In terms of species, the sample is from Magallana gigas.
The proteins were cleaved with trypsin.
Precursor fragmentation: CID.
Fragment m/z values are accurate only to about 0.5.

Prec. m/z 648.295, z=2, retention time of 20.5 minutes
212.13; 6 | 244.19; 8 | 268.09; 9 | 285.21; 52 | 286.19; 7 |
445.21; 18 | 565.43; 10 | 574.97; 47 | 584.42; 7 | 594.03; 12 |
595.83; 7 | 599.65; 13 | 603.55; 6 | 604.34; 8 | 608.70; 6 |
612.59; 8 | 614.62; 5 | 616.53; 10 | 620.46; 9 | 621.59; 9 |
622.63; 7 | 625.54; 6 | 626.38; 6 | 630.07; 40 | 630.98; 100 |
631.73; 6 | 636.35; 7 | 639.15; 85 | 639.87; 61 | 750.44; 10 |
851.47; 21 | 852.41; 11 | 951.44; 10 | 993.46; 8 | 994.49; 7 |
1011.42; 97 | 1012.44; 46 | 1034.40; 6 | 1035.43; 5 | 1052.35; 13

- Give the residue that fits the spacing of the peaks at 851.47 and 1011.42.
  Spacing 159.95 -> cysteine (C) with carbamidomethylation, residue mass 160.03.

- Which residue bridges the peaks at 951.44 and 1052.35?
  Gap 100.91: threonine (T), residue mass 101.05.

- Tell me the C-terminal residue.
  Lysine, written K.

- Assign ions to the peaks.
  - y2, 244.19
- y5, 565.43
- y6, 636.35
- y7, 750.44
- y8, 851.47
- y9, 1011.42
- y10 2+, 574.97
- b2, 285.21
- b3, 445.21
- b8, 951.44
- b9, 1052.35
- y9-H2O, 993.46
- b9-H2O, 1034.40
- parent-H2O 2+, 639.15
- y8 iso1, 852.41
- y9 iso1, 1012.44

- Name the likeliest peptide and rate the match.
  {"FHC[+57.0215]TNAGYTPK": "99%"}